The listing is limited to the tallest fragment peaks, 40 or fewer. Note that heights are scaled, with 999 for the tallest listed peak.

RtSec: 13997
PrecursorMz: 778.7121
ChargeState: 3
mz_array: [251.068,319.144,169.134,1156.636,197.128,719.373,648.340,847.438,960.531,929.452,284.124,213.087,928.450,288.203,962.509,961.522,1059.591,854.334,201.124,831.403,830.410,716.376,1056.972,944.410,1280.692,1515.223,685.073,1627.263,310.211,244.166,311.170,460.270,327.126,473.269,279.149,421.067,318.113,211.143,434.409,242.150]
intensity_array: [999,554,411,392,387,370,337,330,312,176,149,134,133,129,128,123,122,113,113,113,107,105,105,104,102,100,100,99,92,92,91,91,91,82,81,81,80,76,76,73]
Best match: ADSNENETVFAPVIQAGMEALK [probable]
Mods: none
Molecular formula: C100H160N26O36S
Theoretical neutral mass: 2333.1209 Da
Error: -2.8 ppm
Backbone bonds with an ion: 7 of 21
Protein's organism: Homo sapiens
Order not shown by the fragments: A1-A11, G17-M18, E19-K22
Fragment assignments: y4 (460.270), y6 (648.340), y7 (719.373), y8 (847.438), y9 (960.531), y10 (1059.591), y11 (1156.636), y8-NH3 (830.410), internal PVI (310.211), internal GME (318.113)

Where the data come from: Derived from Homo sapiens. Experimental condition: material: colon mucosa biopsy (sigmoid); clinical group: ulcerative colitis (non-inflamed tissue); method: nanoLC C18, Q Exactive Plus, positive DDA, label-free. The fragmentation method was HCD.